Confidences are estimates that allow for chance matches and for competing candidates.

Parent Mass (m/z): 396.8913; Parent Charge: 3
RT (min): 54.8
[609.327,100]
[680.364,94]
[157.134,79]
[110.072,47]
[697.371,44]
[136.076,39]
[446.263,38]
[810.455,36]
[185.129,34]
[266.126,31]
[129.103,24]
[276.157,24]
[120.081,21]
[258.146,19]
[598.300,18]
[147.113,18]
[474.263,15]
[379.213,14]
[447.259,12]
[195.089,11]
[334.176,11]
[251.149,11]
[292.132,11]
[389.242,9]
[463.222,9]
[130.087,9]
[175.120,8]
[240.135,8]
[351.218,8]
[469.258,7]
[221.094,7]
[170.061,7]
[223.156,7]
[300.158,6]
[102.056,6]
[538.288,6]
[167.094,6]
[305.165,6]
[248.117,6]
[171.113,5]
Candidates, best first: {"IAGHLVEFFR": "high, 99%"}
Modified residues: none | Calculated mass: 1187.6451 Da | Intensity explained: 44% | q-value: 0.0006 | Protein: Acetyl-CoA hydrolase (ACH1, P32316) | Neutral mass: 1187.652 Da
Fragment ions: y1 at 175.120 | y3 at 469.258 | y4 at 598.300 | y5 at 697.371 | y6 at 810.455 | y7^2+ at 474.263 | y9^2+ at 538.288 | b2 at 185.129 | b4 at 379.213 | y2-NH3 at 305.165 | a2 at 157.134 | a4 at 351.218 | int(AGH) at 266.126 | imm(E) at 102.056 | imm(H) at 110.072 | imm(F) at 120.081

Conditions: Species sampled: Saccharomyces cerevisiae. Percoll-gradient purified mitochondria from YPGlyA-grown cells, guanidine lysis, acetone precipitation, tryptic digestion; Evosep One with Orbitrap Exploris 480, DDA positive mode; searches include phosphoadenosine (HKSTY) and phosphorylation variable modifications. Enzymatic digestion was performed using trypsin. Fragmentation was done with HCD.